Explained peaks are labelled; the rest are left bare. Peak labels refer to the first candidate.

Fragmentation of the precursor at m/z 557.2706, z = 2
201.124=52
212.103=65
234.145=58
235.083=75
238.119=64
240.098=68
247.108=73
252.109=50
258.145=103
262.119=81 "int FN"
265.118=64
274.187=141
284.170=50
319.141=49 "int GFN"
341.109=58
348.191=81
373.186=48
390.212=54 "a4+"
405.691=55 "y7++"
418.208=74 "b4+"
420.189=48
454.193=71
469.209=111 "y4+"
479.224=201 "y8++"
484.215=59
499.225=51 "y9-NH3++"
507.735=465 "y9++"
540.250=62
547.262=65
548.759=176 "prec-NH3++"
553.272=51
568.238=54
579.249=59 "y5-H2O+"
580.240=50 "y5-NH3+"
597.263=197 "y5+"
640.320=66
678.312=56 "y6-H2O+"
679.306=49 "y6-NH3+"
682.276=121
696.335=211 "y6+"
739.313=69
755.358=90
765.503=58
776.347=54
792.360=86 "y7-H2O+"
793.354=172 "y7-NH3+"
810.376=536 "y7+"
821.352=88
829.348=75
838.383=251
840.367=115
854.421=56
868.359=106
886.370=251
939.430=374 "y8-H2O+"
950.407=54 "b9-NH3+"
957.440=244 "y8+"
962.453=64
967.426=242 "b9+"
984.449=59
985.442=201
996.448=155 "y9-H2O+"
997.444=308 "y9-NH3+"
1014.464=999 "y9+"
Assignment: VGFNVQGNEK with a sodium ion in place of a proton (+21.982 Da) (unlocalised)
Confidence: 0.90
Other contenders: n/a
Protein: Apolipophorin isoform X1 (LOC113521068, A0A6J1X726)
Position in protein: 1085-1094
Species: Galleria mellonella

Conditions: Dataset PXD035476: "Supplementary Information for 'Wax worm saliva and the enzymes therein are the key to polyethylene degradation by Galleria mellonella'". Sample: Galleria mellonella. Saliva diluted in Tris-Cl/NaCl/DTT/glycerol buffer; tryptic peptides separated on Easy-nLC 1000 with PepMap C18 (15 cm), 60 min gradient; Q Exactive HF, data-dependent top-15 HCD, positive mode; Sequest/Proteome Discoverer search. Sample details: material: saliva; time: larva; medium: beeswax. The peptides come from proteins digested with trypsin. Recorded on Q Exactive HF.